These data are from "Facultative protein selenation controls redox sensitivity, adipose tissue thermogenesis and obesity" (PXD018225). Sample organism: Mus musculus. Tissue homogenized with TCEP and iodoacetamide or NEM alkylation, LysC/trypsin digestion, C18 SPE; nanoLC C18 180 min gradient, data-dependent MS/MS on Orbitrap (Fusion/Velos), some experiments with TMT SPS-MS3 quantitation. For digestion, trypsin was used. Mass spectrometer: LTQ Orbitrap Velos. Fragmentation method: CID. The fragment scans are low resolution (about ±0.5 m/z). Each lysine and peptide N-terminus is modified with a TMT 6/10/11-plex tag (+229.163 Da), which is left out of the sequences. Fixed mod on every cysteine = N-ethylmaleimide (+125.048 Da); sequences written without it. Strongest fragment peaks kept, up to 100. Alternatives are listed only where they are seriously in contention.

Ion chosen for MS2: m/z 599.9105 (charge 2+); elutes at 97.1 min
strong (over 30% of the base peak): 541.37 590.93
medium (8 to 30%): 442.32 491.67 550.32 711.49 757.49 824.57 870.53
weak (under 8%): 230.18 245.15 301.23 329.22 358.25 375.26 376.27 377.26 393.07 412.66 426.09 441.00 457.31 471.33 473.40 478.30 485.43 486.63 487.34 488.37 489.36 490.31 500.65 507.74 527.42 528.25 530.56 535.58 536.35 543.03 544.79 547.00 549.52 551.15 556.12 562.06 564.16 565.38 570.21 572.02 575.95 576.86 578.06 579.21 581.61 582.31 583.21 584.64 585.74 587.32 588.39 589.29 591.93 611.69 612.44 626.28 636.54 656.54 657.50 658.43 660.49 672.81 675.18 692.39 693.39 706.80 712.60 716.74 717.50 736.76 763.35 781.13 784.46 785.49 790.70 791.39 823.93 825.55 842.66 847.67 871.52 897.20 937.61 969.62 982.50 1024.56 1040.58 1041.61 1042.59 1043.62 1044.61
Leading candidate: VLVAVLLSR
Chance of being right: 0.99
Next best: none
Modifications: only the fixed ones; Formula: C53[13C]4H104N13[15N]O13; Theoretical neutral mass: 1197.8012 Da; Cleavages seen: 7 of 8; Source protein: Stalled ribosome sensor GCN1 (Gcn1, E9PVA8); Organism: Mus musculus; Precursor neutral mass: 1197.806 Da; Order taken from the database: S8-R9
Fragment annotation: 541.37 = b3, 590.93 = prec-H2O^2, 870.53 = y8, 711.49 = b5, 824.57 = b6, 757.49 = y7, 442.32 = b2, 612.44 = b4, 329.22 = b1, 658.43 = y6, 301.23 = a1, 937.61 = b7, 587.32 = y5, 871.52 = y8 isotope, 358.25 = y3-NH3, 825.55 = b6 isotope, 712.60 = b5 isotope, 588.39 = y5 isotope